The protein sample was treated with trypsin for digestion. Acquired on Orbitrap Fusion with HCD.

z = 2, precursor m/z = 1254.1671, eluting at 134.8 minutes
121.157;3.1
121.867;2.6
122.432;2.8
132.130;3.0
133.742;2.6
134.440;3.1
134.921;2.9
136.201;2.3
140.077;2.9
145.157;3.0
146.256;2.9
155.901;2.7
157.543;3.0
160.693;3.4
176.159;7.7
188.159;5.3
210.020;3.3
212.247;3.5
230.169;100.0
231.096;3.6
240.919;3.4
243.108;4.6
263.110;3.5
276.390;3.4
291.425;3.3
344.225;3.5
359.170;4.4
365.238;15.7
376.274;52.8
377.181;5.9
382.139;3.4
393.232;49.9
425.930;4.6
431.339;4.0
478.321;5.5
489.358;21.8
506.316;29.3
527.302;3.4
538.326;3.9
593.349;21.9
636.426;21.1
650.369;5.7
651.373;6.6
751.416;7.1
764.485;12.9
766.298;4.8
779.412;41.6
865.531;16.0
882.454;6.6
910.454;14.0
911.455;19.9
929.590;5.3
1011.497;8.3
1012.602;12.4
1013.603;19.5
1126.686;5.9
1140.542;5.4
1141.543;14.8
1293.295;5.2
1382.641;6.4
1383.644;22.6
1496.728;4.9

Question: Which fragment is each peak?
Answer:
376.274	y1 +K[+229.1629]
489.358	y2 +L
636.426	y3 +F
764.485	y4 +Q
865.531	y5 +T
1012.602	y6 +F
393.232	b1 +[+229.1629]-Y
506.316	b2 +L
593.349	b3 +S
650.369	b4 +G
779.412	b5 +E
910.454	b6 +M
1011.497	b7 +T
1140.542	b8 +E
1382.641	b10 +NQ
365.238	a1
478.321	a2
751.416	a5
882.454	a6
231.096	internal TE
243.108	internal NQ
359.170	internal FTQ-H2O
377.181	internal FTQ
230.169	tag ion

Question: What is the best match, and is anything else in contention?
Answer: [+229.1629]-YLSGEMTENQIFTQFLK[+229.1629] - 99%

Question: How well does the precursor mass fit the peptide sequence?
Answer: +0.5 ppm, based on a calculated m/z of 1254.1664.

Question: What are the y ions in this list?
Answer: y1, y2, y3, y4, y5 and y6.

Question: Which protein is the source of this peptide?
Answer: MIP06012p (CG10135, Q9VG26), residues 152 to 168.